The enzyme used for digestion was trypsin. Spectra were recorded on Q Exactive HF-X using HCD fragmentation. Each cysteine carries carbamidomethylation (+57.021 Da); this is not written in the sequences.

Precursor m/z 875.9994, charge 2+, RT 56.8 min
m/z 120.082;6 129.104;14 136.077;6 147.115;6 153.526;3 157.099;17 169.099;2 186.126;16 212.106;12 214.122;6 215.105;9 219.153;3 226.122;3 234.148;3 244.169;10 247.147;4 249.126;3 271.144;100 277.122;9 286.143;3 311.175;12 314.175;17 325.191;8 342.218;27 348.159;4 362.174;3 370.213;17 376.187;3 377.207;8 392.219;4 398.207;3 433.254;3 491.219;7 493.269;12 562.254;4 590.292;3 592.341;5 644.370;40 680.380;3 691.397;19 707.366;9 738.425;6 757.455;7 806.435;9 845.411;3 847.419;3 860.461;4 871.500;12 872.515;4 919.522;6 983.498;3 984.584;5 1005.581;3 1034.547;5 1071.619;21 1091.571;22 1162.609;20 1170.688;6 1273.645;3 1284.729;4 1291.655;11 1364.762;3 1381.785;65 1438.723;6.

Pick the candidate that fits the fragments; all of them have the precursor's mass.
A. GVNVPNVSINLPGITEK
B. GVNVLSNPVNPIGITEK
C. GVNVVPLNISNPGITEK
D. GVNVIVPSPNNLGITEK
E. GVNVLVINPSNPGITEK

Candidate A: GVNVPNVSINLPGITEK. Count of matched b and y ions: 15 for A, 10 for B, 8 for C, 9 for D and 8 for E.

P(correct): 0.99
Peaks accounted for: 129.104 -> a(2) | 147.115 -> y(1) | 157.099 -> b(2) | 186.126 -> int VN-CO | 212.106 -> int PN | 214.122 -> int VN | 271.144 -> b(3) | 311.175 -> int NVP | 325.191 -> int NLP | 342.218 -> a(4) | 370.213 -> b(4) | 377.207 -> y(3) | 398.207 -> int PNVS | 644.370 -> y(6) | 680.380 -> b(7) | 691.397 -> y(13)++ | 757.455 -> y(7) | 871.500 -> y(8) | 984.584 -> y(9) | 1071.619 -> y(10) | 1170.688 -> y(11) | 1284.729 -> y(12) | 1364.762 -> y(13)-NH3 | 1381.785 -> y(13)
Looks chimeric with: VDVFEAGDIVDVTGTSK/2 at m/z 876.45, with 215.105 -> b(2) | 234.148 -> y(2) | 314.175 -> b(3) | 392.219 -> y(4) | 493.269 -> y(5) | 590.292 -> b(5) | 592.341 -> y(6) | 707.366 -> y(7) | 806.435 -> y(8) | 919.522 -> y(9) | 1034.547 -> y(10) | 1091.571 -> y(11) | 1162.609 -> y(12) | 1291.655 -> y(13) | 1438.723 -> y(14)